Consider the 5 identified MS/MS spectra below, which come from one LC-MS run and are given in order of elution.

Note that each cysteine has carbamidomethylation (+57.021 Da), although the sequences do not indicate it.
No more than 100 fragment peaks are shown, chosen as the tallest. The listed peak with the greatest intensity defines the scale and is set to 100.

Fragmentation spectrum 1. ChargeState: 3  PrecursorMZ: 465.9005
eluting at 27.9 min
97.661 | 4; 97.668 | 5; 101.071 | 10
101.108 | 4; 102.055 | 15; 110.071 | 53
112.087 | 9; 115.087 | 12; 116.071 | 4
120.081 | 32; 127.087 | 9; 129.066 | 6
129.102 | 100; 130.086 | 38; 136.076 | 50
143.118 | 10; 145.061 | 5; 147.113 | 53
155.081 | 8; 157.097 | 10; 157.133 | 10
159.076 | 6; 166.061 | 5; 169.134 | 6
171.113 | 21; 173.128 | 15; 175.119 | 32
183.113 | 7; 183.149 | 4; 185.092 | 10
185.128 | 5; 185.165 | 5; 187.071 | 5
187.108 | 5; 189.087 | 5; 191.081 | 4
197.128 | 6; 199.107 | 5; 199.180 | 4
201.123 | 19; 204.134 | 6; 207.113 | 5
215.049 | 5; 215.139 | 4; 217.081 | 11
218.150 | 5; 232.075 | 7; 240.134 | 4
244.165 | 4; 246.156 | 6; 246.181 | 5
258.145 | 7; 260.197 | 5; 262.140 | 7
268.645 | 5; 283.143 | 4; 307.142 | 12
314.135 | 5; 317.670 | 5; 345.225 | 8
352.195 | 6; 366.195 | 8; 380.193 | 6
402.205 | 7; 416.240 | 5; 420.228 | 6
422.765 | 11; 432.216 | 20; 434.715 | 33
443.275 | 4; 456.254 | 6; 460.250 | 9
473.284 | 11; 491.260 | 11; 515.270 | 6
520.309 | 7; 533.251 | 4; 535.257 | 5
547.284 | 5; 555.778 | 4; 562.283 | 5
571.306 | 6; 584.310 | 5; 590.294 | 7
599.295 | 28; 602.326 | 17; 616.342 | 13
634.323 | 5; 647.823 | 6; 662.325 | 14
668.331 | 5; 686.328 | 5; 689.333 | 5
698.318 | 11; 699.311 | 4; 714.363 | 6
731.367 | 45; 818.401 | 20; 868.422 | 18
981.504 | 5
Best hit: TPSQ(deam)LHEEQVAR
Est. probability: 0.98
Mods: deamidation on Q4; Intensity explained: 34%
Annotation: imm H 110.071; y(6) 731.367; y(7)^2 434.715; y(1) 175.119; y(10)^2 599.295; a(2) 171.113; y(11)^3 432.216; y(7) 868.422; y(5) 602.326; imm E 102.055; y(8)^2 491.260; y(4) 473.284; imm Q 101.071; imm R-NH3 112.087; y(3) 345.225; y(10)-H2O^2 590.294; a(3) 258.145; y(2) 246.156; y(11)^2 647.823; y(4)-NH3 456.254; int. Q(deam)LH 380.193; b(2) 199.107; int. PSQ(deam) 314.135; y(8) 981.504; y(5)-H2O 584.310; y(9)^2 555.778

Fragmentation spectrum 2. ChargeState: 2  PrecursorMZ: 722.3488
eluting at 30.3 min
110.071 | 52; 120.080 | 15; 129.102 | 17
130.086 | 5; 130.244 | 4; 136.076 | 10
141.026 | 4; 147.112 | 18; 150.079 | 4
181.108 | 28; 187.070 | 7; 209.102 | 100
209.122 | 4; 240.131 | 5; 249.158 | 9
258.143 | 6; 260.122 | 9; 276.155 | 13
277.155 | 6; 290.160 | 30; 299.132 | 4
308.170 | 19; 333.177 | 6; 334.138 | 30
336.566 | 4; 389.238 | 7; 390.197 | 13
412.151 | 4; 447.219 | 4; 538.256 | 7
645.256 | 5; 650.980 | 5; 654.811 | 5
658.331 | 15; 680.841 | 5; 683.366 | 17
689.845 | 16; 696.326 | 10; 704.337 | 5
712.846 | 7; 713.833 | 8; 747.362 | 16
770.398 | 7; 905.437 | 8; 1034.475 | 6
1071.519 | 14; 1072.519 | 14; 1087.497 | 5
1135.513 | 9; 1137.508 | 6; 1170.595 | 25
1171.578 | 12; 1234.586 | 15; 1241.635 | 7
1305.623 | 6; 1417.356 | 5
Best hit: HAVTEASPM(ox)LGGEK as its M+1 isotope
Est. probability: 0.90
Also possible: HAVTEASP(ox)MLGGEK as its M+1 isotope 0.05
The site of the modification is ambiguous.
Mods: oxidation on M9; Intensity explained: 72%
Annotation for the first candidate: b(2) 209.102; imm H 110.071; b(3)-H2O 290.160; a(2) 181.108; y(12)-CH4SO 1170.595; b(3) 308.170; y(1) 147.112; y(7)-CH4SO 683.366; y(1)-H2O 129.102; y(7) 747.362; precursor-CH4SO^2 689.845; y(12) 1234.586; y(11)-CH4SO iso1 1072.519; y(11)-CH4SO 1071.519; y(4) 390.197; y(2) 276.155; b(7) 696.326; y(11) 1135.513; y(9) 905.437; y(13)-CH4SO 1241.635; int. GE 187.070; y(8)-CH4SO 770.398; precursor-H2O^2 712.846; b(5) 538.256; y(10) 1034.475; y(3) 333.177; y(13) 1305.623; y(2)-H2O 258.143; y(1)-NH3 130.086

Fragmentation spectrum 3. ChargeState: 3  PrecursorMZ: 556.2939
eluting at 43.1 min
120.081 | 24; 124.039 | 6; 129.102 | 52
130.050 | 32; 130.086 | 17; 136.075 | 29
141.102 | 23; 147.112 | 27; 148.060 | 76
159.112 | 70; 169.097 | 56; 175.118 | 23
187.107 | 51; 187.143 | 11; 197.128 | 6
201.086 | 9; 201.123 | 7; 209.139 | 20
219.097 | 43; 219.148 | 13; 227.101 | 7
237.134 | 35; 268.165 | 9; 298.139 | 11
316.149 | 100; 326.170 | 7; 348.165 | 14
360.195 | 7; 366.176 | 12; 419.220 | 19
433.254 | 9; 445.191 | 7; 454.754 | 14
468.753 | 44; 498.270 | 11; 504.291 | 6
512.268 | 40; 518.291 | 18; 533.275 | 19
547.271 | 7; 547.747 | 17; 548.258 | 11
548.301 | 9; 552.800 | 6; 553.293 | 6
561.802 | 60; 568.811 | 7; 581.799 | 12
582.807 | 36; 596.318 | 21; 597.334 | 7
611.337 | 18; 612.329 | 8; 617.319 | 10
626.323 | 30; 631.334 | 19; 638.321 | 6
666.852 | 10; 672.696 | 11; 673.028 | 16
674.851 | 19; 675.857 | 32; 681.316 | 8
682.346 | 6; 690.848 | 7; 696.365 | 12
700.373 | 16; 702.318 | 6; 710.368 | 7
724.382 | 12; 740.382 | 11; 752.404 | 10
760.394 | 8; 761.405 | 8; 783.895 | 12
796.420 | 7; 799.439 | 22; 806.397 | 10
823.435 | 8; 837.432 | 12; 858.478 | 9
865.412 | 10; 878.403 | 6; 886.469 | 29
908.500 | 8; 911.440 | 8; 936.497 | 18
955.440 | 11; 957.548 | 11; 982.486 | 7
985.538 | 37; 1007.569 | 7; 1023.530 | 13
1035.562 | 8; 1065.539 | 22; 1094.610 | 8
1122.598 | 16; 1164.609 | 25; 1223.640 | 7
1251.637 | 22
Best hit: VSVGGRTQTVHVEPAE as its M+1 isotope
Est. probability: 0.99
Mods: none; Intensity explained: 47%
Annotation: y(3) 316.149; y(1) 148.060; a(2) 159.112; b(11)^2 561.802; b(2)-H2O 169.097; b(2) 187.107; y(2) 219.097; b(10) 985.538; int. VH 237.134; b(13)^2 675.857; y(1)-H2O 130.050; b(9) 886.469; int. VH-CO 209.139; b(12)^2 611.337; b(11) 1122.598; int. HVE-H2O 348.165; y(15)^2 783.895; int. HVE 366.176; b(14)^2 724.382; y(3)-H2O 298.139; y(14)^2 740.382; a(10) 957.548; b(13)-H2O^2 666.852; b(3)-H2O 268.165; a(9) 858.478; y(2)-H2O 201.086; y(6) 681.316; y(13)^2 690.848; int. TV 201.123; y(4) 445.191; int. EP 227.101; int. VEP 326.170; b(11)-NH3^2 553.293; b(11)-H2O^2 552.800

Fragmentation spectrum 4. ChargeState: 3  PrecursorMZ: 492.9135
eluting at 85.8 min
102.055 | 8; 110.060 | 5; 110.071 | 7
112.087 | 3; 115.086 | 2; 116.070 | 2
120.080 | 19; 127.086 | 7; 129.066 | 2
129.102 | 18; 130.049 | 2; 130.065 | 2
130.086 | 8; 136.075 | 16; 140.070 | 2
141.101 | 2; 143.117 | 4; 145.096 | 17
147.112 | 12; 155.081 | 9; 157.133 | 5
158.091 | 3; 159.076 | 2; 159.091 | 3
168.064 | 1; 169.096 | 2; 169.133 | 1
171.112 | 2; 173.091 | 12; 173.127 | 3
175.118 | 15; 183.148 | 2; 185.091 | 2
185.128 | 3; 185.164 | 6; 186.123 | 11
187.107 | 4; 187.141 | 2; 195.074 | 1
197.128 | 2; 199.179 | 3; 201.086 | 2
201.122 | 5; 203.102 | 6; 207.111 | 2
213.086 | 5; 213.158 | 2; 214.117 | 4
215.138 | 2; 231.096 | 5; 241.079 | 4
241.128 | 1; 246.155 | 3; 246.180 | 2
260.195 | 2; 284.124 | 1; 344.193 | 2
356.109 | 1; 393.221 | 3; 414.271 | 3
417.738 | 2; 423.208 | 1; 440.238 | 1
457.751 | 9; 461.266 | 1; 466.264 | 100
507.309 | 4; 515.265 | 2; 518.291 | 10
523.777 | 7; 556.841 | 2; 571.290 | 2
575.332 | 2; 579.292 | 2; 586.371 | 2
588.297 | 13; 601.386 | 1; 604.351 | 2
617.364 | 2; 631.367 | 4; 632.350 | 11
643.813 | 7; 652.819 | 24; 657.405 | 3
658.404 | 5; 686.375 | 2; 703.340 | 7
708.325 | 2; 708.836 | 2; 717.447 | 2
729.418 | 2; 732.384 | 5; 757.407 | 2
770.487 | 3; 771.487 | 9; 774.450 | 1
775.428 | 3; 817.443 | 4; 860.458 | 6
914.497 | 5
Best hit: ATQ(deam)EDPWRVFAR
Est. probability: 0.90
Mods: deamidation on Q3; Intensity explained: 54%
Annotation: y(7)^2 466.264; y(10)^2 652.819; imm F 120.080; a(2) 145.096; y(1) 175.118; y(9)^2 588.297; b(2) 173.091; y(7)-NH3^2 457.751; b(2)-H2O 155.081; imm E 102.055; y(11)^2 703.340; y(8)^2 523.777; y(10)-H2O^2 643.813; int. TQ(deam)-CO 203.102; int. TQ(deam) 231.096; int. DP 213.086; y(7)-NH3 914.497; y(6)-NH3 817.443; y(5)-NH3 631.367; imm R-NH3 112.087; imm W 159.091; y(3) 393.221; y(1)-NH3 158.091; y(2) 246.155; int. PWRVFA 757.407; y(9)-H2O^2 579.292; y(6)^2 417.738; int. DP-CO 185.091; y(8)-NH3^2 515.265; int. PWRVF 686.375; int. PWR 440.238; b(3)-H2O 284.124

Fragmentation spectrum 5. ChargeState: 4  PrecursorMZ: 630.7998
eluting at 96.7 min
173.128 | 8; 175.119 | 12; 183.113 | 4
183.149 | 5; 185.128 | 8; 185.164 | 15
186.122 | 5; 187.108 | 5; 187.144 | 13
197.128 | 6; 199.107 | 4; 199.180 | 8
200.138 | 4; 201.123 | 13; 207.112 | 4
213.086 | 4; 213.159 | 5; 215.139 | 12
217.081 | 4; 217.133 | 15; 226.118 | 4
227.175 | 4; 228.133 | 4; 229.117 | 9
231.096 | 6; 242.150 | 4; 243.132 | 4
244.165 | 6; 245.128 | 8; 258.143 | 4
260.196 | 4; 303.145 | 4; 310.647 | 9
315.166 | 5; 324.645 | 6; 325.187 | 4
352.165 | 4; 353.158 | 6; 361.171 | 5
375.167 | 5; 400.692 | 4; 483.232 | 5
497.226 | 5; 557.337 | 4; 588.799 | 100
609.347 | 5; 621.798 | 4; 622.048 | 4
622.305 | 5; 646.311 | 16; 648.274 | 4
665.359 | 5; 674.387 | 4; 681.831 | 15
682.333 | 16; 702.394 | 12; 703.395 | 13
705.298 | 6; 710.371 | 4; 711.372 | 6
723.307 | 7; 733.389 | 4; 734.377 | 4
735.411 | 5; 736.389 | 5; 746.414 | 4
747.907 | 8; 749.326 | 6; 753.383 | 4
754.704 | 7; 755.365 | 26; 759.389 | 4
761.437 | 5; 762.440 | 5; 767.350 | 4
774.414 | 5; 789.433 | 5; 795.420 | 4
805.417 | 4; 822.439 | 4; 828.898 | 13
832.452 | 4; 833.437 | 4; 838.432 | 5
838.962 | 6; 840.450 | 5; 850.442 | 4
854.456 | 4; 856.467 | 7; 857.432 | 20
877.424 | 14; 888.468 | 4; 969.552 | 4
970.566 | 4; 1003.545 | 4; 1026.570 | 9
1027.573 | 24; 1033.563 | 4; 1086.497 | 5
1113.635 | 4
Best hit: EEGGRHTPFFAN(deam)YRPQFYFR
Est. probability: 0.99
Mods: deamidation on N12; Intensity explained: 36%
Annotation: y(8)^2 588.799; y(11)^2 755.365; y(6) 857.432; y(10)^2 iso1 682.333; y(9)^2 646.311; y(10)^2 681.831; y(13)^2 877.424; y(12)^2 828.898; y(1) 175.119; y(18)^3 754.704; b(7)-H2O 749.326; a(2) 231.096; b(6)-H2O^2 324.645; b(7)-H2O^2 375.167; int. HTPF 483.232; b(9)-H2O^2 497.226; b(7) 767.350; y(3)^2 243.132

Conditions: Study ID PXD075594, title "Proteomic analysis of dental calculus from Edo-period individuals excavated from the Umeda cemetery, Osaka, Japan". The sample: organism: Homo sapiens; material: dental calculus (archaeological). Proteins were cut into peptides with trypsin. Recorded with HCD fragmentation (instrument: Q Exactive Plus).